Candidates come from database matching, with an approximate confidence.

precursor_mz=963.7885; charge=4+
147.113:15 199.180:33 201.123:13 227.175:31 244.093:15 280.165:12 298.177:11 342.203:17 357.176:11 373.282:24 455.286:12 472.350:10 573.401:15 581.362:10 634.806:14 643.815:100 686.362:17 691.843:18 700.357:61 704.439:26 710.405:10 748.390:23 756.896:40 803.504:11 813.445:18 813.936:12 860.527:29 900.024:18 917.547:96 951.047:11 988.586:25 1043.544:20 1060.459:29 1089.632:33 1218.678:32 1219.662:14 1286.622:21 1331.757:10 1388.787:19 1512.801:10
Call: ILSGDKSENVQDLLLLDVTPLSLGIETAGGVMTVLIK
Posterior probability: 99%
Lower-ranked matches: none
Mods: none; Molecular formula: C171H295N41O56S; Mass error: +0.8 ppm; Backbone bonds with an ion: 20 of 36; Source protein: Heat shock cognate 71 kDa protein (HSPA8, P11142); Residues: 379-415; Species: Homo sapiens; Precursor neutral mass: 3851.125 Da
Annotation: 147.113 -> y1, 199.180 -> a2, 201.123 -> int. LS, 227.175 -> b2, 244.093 -> int. EN, 280.165 -> int. VTP-H2O, 298.177 -> int. VTP, 342.203 -> int. DLL, 357.176 -> int. QDL, 373.282 -> y3, 455.286 -> int. DLLL, 472.350 -> y4, 573.401 -> y5, 581.362 -> int. PLSLGI, 634.806 -> b12-H2O²⁺, 643.815 -> b12²⁺, 691.843 -> b13-NH3²⁺, 700.357 -> b13²⁺, 704.439 -> y6, 748.390 -> b14-NH3²⁺, 756.896 -> b14²⁺, 803.504 -> y7, 813.445 -> b15²⁺, 860.527 -> y8, 900.024 -> y18²⁺, 917.547 -> y9, 988.586 -> y10, 1043.544 -> b10, 1089.632 -> y11, 1218.678 -> y12, 1286.622 -> b12, 1331.757 -> y13, 1388.787 -> y14, 1512.801 -> b14

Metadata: The sample material stems from Homo sapiens. Precursor fragmentation: HCD.